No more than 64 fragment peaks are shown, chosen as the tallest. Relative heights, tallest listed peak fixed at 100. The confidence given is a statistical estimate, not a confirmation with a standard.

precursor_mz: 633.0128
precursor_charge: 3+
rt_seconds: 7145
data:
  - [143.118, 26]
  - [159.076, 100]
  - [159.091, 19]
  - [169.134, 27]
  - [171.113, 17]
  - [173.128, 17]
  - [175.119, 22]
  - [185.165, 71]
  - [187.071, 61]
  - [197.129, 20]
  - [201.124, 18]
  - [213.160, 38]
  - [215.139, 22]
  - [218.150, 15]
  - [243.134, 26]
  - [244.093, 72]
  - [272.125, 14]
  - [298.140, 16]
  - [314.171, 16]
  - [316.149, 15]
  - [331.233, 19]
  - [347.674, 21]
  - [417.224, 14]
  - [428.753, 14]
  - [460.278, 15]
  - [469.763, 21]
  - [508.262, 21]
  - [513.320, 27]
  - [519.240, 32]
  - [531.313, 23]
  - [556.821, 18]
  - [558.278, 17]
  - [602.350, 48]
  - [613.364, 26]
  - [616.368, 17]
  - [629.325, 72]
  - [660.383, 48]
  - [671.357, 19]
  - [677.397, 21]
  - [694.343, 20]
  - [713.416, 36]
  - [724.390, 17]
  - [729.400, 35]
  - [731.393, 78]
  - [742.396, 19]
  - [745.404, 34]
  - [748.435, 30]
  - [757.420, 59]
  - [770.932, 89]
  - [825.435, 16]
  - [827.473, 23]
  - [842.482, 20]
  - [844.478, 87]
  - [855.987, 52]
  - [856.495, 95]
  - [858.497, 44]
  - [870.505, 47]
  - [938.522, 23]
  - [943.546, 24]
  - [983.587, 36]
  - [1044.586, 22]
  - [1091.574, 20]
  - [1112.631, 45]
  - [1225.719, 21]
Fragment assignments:
y1 +R 175.119
y5 629.325
y6 +K 757.420
y7 +I 870.505
y8 +L 983.587
y9 +E 1112.631
y9++ 556.821
y10 +L 1225.719
y10++ 613.364
y12++ +SL 713.416
y13++ +D 770.932
y14++ +L 827.473
y15++ +G 855.987
b2 +DA 187.071
b3 +G 244.093
a2 159.076
internal-LDS-H2O 298.140
internal-LDS 316.149
y15++ isotope 856.495
Suggested sequence: DAGLDSLLELIKPDLER (99%)
Monoisotopic mass: 1896.0204 Da; Bond coverage: 11 of 16; Observed mass: 1896.017 Da

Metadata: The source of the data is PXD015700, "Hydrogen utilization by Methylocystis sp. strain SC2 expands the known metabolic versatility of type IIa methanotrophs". The sample originates from Methylocystis hydrogenophila. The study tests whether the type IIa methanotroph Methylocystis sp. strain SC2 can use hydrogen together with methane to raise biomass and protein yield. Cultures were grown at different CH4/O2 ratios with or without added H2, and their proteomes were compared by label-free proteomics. Recorded for this sample: strain: SC2; material: cells. Digested with trypsin. Source instrument: Q Exactive.